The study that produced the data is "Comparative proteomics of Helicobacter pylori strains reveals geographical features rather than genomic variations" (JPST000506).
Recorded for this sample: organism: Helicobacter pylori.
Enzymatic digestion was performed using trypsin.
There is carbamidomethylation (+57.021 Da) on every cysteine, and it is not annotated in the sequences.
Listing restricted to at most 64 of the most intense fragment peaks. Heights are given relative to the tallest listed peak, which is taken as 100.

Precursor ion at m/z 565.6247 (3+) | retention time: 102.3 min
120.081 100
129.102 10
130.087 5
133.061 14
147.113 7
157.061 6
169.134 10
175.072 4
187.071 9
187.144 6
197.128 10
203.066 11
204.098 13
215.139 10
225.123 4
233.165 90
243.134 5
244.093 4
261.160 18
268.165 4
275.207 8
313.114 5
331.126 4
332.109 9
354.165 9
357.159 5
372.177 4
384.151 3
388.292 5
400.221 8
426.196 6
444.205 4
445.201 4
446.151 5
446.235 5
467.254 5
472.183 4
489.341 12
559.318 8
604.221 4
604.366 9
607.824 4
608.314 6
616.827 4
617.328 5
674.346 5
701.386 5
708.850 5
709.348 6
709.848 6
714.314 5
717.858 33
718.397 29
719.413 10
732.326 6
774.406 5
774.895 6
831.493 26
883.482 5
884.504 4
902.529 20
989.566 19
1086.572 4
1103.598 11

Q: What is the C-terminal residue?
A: Residue: lysine (K).

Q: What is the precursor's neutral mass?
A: In daltons, 1693.852, from (m/z − 1.00728) × 3.

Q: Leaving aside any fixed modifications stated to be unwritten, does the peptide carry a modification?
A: Negative.

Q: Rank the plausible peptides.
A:
  FLSDENSAINDTLKK (confidence 0.99)

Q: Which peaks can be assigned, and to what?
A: imm F = 120.08; y1-18 = 129.10; y1-17 = 130.09; y1 = 147.11; internal SD-28 = 175.07; internal TL-28 = 187.14; internal TL-18 = 197.13; internal SD = 203.07; internal TL = 215.14; a2 = 233.17; internal EN = 244.09; b2 = 261.16; y2 = 275.21; internal ENS-18 = 313.11; internal ENS = 331.13; internal SDE = 332.11; y3 = 388.29; b4-18 = 445.20; internal SDEN = 446.15; y4 = 489.34; y5 = 604.37; y11-18^2+ = 607.82; y11-17^2+ = 608.31; y11^2+ = 616.83; y11^2+ iso1 = 617.33; y12^2+ = 674.35; y6-17 = 701.39; y13-18^2+ = 708.85; y13-17^2+ = 709.35; y13-17^2+ iso1 = 709.85; y13^2+ = 717.86; y14^2+ = 774.41; y7 = 831.49; y8 = 902.53; y9 = 989.57; y10-17 = 1086.57; y10 = 1103.60

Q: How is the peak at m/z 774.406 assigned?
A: That peak, m/z 774.406, is y14^2+: the last 14 residues (LSDENSAINDTLKK), charge 2+.

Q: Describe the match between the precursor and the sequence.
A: The error is 0.0 ppm, given a calculated m/z of 565.6247.